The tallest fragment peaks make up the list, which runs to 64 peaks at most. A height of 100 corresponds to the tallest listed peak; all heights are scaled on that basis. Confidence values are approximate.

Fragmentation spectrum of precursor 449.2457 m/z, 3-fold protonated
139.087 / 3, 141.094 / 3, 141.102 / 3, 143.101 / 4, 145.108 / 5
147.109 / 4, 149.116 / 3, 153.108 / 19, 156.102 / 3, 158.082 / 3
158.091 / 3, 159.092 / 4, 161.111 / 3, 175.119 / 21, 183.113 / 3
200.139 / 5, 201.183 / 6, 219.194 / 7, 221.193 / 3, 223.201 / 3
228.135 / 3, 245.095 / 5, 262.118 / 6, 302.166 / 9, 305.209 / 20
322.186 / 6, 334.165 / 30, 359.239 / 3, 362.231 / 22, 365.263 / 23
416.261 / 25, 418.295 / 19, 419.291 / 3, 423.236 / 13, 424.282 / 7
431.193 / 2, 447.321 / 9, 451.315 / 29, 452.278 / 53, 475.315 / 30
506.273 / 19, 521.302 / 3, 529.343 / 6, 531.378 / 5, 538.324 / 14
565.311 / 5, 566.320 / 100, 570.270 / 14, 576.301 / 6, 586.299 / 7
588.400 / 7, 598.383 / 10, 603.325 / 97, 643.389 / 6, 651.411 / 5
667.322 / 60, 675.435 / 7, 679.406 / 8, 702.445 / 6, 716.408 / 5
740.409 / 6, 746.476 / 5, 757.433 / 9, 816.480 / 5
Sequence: [iTRAQ8plex]-FNLPM[Oxidation]TFR
Confidence: 99%
Elemental formula: C55[13C]7H96N15[15N]O15S | Intensity explained: 55% | Backbone bonds with an ion: 7 of 7 | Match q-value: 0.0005 | Protein: Uncharacterized protein (PHATRDRAFT_48315, B7G6Q2) | Stretches of unproven order: none
Fragment ions:
566.320 → b2
603.325 → y5-64
667.322 → y5
452.278 → b1
334.165 → y5^2
175.119 → y1
506.273 → y4-64
538.324 → a2
570.270 → y4
423.236 → y3
302.166 → y5-64^2
679.406 → b3
424.282 → a1
322.186 → y2
716.408 → y6-64
651.411 → a3
158.091 → y1-17

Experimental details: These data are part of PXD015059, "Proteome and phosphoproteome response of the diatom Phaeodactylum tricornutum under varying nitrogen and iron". Species of origin: Phaeodactylum tricornutum. Recorded for this sample: material: cells. The digest was prepared with trypsin. Acquisition instrument: LTQ Orbitrap Velos.